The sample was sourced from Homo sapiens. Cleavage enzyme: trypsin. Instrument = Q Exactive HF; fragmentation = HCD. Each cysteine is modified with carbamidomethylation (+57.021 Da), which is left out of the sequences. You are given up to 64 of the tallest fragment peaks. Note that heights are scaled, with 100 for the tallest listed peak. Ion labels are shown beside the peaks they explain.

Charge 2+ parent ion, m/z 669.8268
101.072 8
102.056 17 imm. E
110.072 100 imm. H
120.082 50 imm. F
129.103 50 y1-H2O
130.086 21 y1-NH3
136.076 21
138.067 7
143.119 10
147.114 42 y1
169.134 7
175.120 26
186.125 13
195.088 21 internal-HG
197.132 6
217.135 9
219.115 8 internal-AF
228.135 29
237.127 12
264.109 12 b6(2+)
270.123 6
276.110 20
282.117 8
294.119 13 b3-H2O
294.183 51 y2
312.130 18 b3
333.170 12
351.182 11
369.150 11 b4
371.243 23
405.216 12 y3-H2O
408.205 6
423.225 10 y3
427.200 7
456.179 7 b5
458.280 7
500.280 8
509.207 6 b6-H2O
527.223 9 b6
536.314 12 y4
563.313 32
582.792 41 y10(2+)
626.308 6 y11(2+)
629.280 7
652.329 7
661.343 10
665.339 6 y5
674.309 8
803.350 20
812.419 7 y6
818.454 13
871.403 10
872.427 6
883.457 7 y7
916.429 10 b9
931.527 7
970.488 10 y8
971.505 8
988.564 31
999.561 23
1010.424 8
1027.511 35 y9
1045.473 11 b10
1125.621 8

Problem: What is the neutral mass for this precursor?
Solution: The neutral mass is 1337.639 Da, from (m/z − 1.00728) × 2.

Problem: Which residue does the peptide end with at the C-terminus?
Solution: Lysine, i.e. K.

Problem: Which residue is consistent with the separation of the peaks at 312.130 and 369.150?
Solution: Observed 57.020, residue mass 57.021, matched to glycine (G).

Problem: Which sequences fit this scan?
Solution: SSHGSAFELEFK
Probability: 0.99
Probable co-eluting peptide: NVHGINFVSPVR, charge 2, m/z 669.87; its peaks: y1 175.120, y3 371.243, y7 818.454, y9 988.564, y10 1125.621